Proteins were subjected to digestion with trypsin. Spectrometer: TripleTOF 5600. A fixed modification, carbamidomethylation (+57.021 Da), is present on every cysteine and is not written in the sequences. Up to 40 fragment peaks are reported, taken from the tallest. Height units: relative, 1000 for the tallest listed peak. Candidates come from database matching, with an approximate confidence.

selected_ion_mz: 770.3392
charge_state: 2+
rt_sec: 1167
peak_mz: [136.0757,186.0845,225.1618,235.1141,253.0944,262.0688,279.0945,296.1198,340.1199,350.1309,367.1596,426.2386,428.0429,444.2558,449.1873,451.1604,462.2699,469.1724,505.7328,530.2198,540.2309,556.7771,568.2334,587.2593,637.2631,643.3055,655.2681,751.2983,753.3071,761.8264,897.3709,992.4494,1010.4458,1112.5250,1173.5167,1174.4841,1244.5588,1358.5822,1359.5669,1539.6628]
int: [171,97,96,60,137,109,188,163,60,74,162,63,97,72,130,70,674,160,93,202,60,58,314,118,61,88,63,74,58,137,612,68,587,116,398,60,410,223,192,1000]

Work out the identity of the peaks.
136.0757  imm(Y)
186.0845  int. AN
253.0944  b2
279.0945  y2-17
296.1198  y2
340.1199  b3
350.1309  y3-17
367.1596  y3
449.1873  b8^2+
451.1604  b4-18
469.1724  b4
505.7328  b9^2+
530.2198  y4
568.2334  b5
587.2593  b10^2+
637.2631  b6-18
643.3055  y5
655.2681  b6
751.2983  b7-18
761.8264  p-17^2+
897.3709  b8
992.4494  b9-18
1010.4458  b9
1173.5167  b10
1244.5588  b11
1358.5822  b12
1539.6628  p

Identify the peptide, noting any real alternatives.
DHSEVSNQLYANY
Posterior probability: 99%

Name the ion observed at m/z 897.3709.
That peak, m/z 897.3709, is b8: the first 8 residues (DHSEVSNQ), charge 1+.

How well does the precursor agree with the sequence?
Expected m/z 770.3392; deviation +0.1 ppm.

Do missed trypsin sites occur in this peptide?
Missed cleavages: none.

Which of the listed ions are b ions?
b2, b3, b4, b5, b6, b8, b9, b10, b11 and b12.